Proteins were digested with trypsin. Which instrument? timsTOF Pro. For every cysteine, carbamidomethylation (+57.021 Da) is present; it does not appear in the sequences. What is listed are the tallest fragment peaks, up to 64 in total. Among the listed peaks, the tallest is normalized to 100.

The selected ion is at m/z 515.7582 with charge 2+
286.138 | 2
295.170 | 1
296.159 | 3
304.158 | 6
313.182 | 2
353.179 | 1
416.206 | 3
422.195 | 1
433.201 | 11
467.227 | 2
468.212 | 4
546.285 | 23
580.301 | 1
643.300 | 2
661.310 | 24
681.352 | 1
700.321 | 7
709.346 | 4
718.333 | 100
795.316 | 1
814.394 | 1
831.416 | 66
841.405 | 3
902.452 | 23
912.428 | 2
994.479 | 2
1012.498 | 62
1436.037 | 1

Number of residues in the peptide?
Number of residues: 9.

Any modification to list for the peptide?
No, there is none to report.

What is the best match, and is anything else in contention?
QALGDLEER
How sure: very high, 99%

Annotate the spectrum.
718.333 = y6+ | 831.416 = y7+ | 661.310 = y5+ | 546.285 = y4+ | 902.452 = y8+ | 433.201 = y3+ | 700.321 = y6-H2O+ | 304.158 = y2+ | 709.346 = b7-H2O+ | 416.206 = y7++ | 296.159 = b3-NH3+ | 313.182 = b3+ | 286.138 = int. LGD | 643.300 = y5-H2O+ | 467.227 = b5-H2O+ | 814.394 = y7-NH3+ | 353.179 = b4-NH3+ | 295.170 = b3-H2O+ | 580.301 = b6-H2O+

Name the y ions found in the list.
y2, y3, y4, y5, y6, y7 and y8.

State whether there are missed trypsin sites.
None were missed.

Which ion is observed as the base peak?
For m/z 718.333, the assignment is y6+: the last 6 residues (GDLEER), charge 1+.